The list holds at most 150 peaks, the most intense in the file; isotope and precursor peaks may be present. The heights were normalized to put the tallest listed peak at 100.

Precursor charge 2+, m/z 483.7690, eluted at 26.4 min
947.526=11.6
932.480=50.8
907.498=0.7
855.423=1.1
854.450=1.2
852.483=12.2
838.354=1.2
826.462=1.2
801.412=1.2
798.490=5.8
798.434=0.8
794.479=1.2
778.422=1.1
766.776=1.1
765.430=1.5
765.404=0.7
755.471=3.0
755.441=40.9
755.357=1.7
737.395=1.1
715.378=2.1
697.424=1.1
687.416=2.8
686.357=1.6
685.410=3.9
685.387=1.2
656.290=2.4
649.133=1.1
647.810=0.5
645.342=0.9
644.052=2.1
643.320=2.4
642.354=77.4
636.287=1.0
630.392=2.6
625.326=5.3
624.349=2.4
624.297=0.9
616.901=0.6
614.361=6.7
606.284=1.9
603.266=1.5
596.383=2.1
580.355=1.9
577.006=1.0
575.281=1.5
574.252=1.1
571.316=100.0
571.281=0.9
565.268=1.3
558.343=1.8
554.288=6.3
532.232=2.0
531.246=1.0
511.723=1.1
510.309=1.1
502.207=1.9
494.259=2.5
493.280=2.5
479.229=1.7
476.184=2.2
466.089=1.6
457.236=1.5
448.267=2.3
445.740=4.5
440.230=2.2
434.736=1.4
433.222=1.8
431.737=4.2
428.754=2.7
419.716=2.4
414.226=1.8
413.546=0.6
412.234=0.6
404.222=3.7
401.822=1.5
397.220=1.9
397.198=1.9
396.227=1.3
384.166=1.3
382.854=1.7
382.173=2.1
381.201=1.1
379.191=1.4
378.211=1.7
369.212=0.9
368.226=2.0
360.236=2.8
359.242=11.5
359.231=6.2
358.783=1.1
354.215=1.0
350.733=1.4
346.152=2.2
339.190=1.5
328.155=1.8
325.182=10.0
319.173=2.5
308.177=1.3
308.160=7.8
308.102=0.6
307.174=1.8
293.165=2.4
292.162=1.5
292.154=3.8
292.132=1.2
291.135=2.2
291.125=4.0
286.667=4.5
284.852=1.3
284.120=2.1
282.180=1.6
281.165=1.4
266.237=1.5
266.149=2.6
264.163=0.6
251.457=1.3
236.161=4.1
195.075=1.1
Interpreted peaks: 571.316 is y5 | 642.354 is y6 | 755.441 is y7 | 852.483 is y8 | 359.242 is y3 | 325.182 is b3 | 308.160 is b3-NH3 | 554.288 is y5-NH3 | 625.326 is y6-NH3 | 493.280 is b5 | 494.259 is int(PLAPD) | 624.349 is y6-H2O | 368.226 is a4 | 307.174 is b3-H2O | 378.211 is b4-H2O | 282.180 is int(PLA) | 457.236 is y4-NH3 | 379.191 is b4-NH3 | 396.227 is b4 | 195.075 is b2-NH3 | 369.212 is y7-H2O(2+)
Rank 1: NPLAPDALR (very high, 99%)
PTMs: none
Calculated mass: 965.5294 Da
Intensity explained: 54%
Protein's organism: Caulobacter vibrioides
Specificity: one end was not made by the enzyme

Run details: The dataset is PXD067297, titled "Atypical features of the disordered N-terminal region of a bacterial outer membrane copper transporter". Sampled organism(s): Caulobacter vibrioides NA1000. Experimental condition: strain: NA1000; medium: PYE. Digestion of the proteins employed trypsin. Acquired on timsTOF Pro.